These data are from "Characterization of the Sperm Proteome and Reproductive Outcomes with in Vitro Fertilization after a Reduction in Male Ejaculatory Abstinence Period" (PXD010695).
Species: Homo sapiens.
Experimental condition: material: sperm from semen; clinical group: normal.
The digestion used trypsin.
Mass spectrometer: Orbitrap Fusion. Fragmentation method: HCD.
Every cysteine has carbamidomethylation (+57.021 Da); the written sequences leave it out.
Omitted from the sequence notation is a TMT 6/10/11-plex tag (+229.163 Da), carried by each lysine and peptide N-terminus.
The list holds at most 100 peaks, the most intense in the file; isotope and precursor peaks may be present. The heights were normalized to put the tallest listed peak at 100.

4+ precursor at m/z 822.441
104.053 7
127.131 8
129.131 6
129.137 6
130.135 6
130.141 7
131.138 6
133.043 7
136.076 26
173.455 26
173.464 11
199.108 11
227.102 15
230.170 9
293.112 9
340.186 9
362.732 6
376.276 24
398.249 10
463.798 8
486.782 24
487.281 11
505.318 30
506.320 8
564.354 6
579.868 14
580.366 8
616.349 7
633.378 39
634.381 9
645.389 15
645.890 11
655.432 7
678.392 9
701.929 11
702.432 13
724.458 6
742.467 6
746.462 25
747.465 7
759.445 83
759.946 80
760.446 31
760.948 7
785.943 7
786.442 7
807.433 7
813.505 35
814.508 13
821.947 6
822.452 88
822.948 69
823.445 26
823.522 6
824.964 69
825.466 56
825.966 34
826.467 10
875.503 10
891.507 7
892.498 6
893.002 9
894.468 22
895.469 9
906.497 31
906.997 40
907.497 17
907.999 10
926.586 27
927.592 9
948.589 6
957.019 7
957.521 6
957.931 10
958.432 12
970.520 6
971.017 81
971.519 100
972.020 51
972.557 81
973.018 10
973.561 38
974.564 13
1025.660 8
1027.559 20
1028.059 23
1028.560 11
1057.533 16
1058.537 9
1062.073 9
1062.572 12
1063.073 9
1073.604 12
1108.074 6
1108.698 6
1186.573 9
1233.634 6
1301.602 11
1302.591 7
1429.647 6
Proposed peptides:
1. DVKFPLMLDMYELCTPELQEK (99%)
Mods: only the fixed ones; Chemical formula: C140[13C]12H243N28[15N]3O42S3; Intensity explained: 68%; Bond coverage: 16 of 20; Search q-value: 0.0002; Source protein: Ubiquitin carboxyl-terminal hydrolase 14 (USP14, P54578); Protein positions: 346-366; Species: Homo sapiens; Neutral mass: 3285.735 Da
Peak annotations:
- Imm-M, 104.053
- reporter, 127.131
- reporter, 129.131
- reporter, 129.137
- reporter, 130.135
- reporter, 130.141
- reporter, 131.138
- Imm-C(cam), 133.043
- Imm-Y, 136.076
- internal TP, 199.108
- internal PE, 227.102
- intact tag, 230.170
- internal YE, 293.112
- internal PEL, 340.186
- y1, 376.276
- y6^2, 486.782
- y6^2 13C, 487.281
- y2, 505.318
- y2 13C, 506.320
- b6^2, 579.868
- b6^2 13C, 580.366
- y3-NH3, 616.349
- y3, 633.378
- y3 13C, 634.381
- b7^2, 645.389
- b7^2 13C, 645.890
- b8^2, 701.929
- b8^2 13C, 702.432
- y4, 746.462
- y4 13C, 747.465
- b9^2, 759.445
- b9^2 13C, 759.946
- b9^2 13C2, 760.446
- b9^2 13C3, 760.948
- b10^2, 824.964
- b10^2 13C, 825.466
- b10^2 13C2, 825.966
- b10^2 13C3, 826.467
- y5, 875.503
- b11^2, 906.497
- b11^2 13C, 906.997
- b11^2 13C2, 907.497
- b11^2 13C3, 907.999
- b4, 948.589
- b12^2, 971.017
- b12^2 13C, 971.519
- b12^2 13C2, 972.020
- y6, 972.557
- y6 13C, 973.561
- y6 13C2, 974.564
- b13^2, 1027.559
- b13^2 13C, 1028.059
- b13^2 13C2, 1028.560
- y7, 1073.604
- y8, 1233.634